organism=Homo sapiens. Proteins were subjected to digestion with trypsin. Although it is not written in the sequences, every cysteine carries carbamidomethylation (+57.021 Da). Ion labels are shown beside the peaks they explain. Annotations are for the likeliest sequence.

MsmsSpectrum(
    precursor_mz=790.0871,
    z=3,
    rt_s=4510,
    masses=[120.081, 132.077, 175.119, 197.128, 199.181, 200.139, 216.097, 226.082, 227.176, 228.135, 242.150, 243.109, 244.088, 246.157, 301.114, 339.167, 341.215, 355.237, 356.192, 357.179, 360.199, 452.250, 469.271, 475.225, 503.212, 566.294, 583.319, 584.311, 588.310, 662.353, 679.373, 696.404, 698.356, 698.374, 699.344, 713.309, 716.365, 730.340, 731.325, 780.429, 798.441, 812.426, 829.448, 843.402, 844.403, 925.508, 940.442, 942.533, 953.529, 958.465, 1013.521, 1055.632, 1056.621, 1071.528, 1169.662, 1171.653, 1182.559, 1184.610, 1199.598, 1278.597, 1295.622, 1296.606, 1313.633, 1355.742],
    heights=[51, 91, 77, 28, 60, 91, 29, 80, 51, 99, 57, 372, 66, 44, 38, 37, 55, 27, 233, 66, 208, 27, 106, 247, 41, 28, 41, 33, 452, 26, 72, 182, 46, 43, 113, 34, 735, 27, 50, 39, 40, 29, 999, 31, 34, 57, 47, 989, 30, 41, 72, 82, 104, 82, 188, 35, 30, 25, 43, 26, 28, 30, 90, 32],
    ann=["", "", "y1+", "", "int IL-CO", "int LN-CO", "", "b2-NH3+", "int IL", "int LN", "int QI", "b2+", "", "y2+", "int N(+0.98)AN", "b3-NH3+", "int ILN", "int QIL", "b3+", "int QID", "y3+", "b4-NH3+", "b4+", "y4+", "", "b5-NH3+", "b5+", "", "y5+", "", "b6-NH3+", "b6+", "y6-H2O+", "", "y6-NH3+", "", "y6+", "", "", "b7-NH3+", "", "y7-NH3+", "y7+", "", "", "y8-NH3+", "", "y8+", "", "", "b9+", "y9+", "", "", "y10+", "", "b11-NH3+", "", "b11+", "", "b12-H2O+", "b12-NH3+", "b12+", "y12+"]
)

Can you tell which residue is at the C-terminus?
Arginine (R).

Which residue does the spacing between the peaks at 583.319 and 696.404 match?
Difference 113.085, in line with leucine or isoleucine (L/I) (residue mass 113.084).

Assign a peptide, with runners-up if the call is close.
NQILNLTTDN(+0.98)ANILLQIDNAR
Confidence: 90%

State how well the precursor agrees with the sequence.
The calculated value is m/z 790.0871, and the resulting error is 0.0 ppm.

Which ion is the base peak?
m/z 829.448 corresponds to y7+, i.e. the last 7 residues (LQIDNAR), charge 1+.

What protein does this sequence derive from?
Keratin, type I cytoskeletal 10 (KRT10, P13645), residues 208 to 228.